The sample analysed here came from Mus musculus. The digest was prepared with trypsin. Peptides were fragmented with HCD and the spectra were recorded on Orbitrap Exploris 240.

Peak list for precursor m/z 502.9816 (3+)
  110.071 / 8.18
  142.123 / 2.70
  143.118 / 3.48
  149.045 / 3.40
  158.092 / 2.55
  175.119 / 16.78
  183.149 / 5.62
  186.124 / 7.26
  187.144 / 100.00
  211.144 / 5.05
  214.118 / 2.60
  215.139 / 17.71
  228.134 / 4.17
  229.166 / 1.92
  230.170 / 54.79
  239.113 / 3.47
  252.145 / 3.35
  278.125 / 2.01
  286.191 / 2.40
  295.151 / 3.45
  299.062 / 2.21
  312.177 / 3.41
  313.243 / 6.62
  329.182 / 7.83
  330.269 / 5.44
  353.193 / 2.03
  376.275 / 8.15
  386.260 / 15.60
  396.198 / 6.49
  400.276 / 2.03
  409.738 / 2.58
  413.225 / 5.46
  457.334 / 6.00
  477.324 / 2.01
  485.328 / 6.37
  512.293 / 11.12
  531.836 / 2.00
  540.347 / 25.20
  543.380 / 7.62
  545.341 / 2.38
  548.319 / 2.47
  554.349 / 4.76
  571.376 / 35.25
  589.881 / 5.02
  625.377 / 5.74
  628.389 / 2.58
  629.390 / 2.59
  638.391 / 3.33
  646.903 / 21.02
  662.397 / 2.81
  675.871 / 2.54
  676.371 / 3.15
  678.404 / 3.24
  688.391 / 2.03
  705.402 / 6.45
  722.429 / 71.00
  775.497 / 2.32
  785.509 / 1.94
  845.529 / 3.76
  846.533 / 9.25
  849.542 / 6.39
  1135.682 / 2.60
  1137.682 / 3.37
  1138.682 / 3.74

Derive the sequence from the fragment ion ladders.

The uncharged mass of the precursor at m/z 502.9816 (3+) is 1505.923 Da.

y ladder, read from the C-terminal end, beginning with water plus a proton (19.018):
y1 175.119: +156.101 = R
y2 312.177: +137.058 = H
y3 413.225: +101.048 = T
y4 512.293: +99.068 = V
y5 625.377: +113.084 = L/I
y6 722.429: +97.052 = P
Subtracting the last y ion from MH+: 784.50 = a stretch that the mass alone does not identify

The b ions, taken from the N-terminus, build up from a proton (1.007):
b2 215.139: +214.132 = a gap, perhaps L/I + T
b3 329.182: +114.043 = N
b5 785.509: +456.327 = a gap, perhaps K(+229.16) + V

Combined: <gap 214.132>N<gap 456.327>PLVTHR. These steps give only the mass of each gap. L stands for leucine or isoleucine, which have the same mass.

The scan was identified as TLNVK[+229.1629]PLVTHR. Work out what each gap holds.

TL weighs 214.132, for the gap of 214.132.
VK[+229.1629] weighs 456.326, for the gap of 456.327.
The whole peptide comes to 1505.924 Da, against 1505.923 measured.

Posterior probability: 0.99
Labelled peaks: a2 (187.144); y6 (722.429); cleaved tag (230.170); internal NVK[+229.1629] (571.376); y7^2+ (540.347); y9^2+ (646.903); b2 (215.139); y1 (175.119); y4 (512.293); imm. H (110.071); b3 (329.182); internal NV-CO (186.124); y3-NH3 (396.198); y6-NH3 (705.402); internal VK[+229.1629] (457.334); y5 (625.377); internal PL-CO (183.149); y3 (413.225); internal PL (211.144); y8^2+ (589.881); internal LN (228.134); internal TH (239.113); y2-NH3 (295.151); y2 (312.177); y9-NH3^2+ (638.391); internal NV (214.118); y1-NH3 (158.092); internal PLVTH (548.319); y7-NH3^2+ (531.836); b5 (785.509)